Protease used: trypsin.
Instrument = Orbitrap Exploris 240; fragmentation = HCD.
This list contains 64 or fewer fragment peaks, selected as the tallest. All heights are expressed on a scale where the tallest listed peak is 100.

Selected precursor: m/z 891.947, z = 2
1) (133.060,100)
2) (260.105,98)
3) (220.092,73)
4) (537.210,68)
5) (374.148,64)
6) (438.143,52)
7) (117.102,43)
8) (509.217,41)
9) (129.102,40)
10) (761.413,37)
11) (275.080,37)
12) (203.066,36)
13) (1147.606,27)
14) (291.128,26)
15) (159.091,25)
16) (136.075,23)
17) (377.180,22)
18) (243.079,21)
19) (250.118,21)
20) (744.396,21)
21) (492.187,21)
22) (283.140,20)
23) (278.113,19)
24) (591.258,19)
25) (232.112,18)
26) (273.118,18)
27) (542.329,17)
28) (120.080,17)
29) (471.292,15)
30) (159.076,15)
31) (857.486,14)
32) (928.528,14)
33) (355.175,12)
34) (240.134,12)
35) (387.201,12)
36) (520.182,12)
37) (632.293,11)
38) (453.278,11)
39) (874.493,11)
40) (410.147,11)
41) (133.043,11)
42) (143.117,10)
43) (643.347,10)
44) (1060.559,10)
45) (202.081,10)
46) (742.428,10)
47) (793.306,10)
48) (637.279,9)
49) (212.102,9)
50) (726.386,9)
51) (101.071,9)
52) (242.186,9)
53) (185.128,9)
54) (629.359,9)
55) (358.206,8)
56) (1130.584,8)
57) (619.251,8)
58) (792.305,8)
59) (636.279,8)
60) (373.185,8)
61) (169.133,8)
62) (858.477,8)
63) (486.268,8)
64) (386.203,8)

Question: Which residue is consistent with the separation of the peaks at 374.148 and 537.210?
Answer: The interval measures 163.062 and matches tyrosine (Y), residue mass 163.063.

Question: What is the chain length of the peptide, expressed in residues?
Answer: Its length is 15 residues.

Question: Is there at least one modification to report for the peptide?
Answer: Yes, modified as follows: carbamidomethylation on C2.

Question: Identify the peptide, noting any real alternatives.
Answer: VC[+57.0215]NYVSWIKQTIASN
Confidence in the match: very high

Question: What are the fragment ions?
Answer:
ion	m/z
imm Q	101.071
imm C(cam)	133.043
y1	133.060
imm Y	136.075
int(AS)	159.076
imm W	159.091
int(IA)	185.128
y2-H2O	202.081
y2-NH3	203.066
y2	220.092
a2	232.112
int(IK)	242.186
int(NY-CO)	250.118
b2	260.105
y3-H2O	273.118
int(C[+57.0215]N)	275.080
int(NY)	278.113
y3	291.128
int(VSW-H2O)	355.175
int(KQT)	358.206
int(VSW)	373.185
b3	374.148
int(NYV)	377.180
y4-H2O	386.203
int(SWI)	387.201
int(C[+57.0215]NY)	438.143
int(IKQT)	471.292
int(VSWI)	486.268
a4	509.217
b4-NH3	520.182
b4	537.210
b5-NH3	619.251
b5	636.279
y7	761.413
y8	874.493
y10-NH3	1130.584
y10	1147.606

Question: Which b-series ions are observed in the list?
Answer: b2, b3, b4 and b5.

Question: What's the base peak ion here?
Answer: The m/z 133.060 peak is y1, meaning the last residue (N), charge 1+.